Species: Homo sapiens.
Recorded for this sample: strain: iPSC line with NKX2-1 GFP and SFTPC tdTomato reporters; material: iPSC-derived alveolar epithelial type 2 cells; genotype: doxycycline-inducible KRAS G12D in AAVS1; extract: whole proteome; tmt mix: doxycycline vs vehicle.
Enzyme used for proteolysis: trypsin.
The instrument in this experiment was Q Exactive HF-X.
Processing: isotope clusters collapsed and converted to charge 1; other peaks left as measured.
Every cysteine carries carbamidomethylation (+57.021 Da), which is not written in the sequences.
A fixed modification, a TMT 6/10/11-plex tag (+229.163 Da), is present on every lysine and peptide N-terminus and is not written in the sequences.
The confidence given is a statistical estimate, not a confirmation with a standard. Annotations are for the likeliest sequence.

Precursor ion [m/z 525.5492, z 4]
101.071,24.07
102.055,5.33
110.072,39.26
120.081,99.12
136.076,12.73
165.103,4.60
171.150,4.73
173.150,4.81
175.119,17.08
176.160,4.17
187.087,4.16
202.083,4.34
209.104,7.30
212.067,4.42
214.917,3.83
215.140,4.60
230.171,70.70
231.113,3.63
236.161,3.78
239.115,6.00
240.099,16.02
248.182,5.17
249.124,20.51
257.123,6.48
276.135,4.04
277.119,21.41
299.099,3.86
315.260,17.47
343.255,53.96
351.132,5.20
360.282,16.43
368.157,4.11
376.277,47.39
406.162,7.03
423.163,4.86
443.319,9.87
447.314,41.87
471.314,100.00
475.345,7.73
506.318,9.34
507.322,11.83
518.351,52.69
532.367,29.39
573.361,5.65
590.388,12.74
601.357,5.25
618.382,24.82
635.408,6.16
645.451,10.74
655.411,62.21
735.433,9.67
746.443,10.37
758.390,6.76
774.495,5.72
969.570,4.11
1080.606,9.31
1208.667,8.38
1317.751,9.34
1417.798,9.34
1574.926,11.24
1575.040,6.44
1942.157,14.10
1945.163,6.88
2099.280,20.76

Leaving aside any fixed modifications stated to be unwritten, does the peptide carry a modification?
None to report.

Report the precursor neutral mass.
Using (m/z − 1.00728) × 4, the mass is 2098.168 Da.

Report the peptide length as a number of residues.
14 residues in total.

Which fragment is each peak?
  376.277 y1
  447.314 y2
  518.351 y3
  655.411 y4
  969.570 y7
  343.255 b1
  471.314 b2
  618.382 b3
  746.443 b4
  1080.606 y8-NH3
  1208.667 y9-NH3
  601.357 b3-NH3
  315.260 a1
  443.319 a2
  590.388 a3
  202.083 internal NS
  209.104 internal HA
  257.123 internal QQ
  276.135 internal QF
  101.071 Imm-Q
  110.072 Imm-H
  120.081 Imm-F
  230.171 tag ion

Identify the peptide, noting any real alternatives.
LQFQQQQNSIHAAK
Confidence: firm, 99%
Runners-up: none

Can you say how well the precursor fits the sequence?
Compared with the calculated m/z (525.5495), the error amounts to -0.6 ppm.

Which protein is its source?
Zinc finger CCCH domain-containing protein 14 (ZC3H14, Q6PJT7), residues 232 to 245.

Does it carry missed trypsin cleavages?
No missed sites.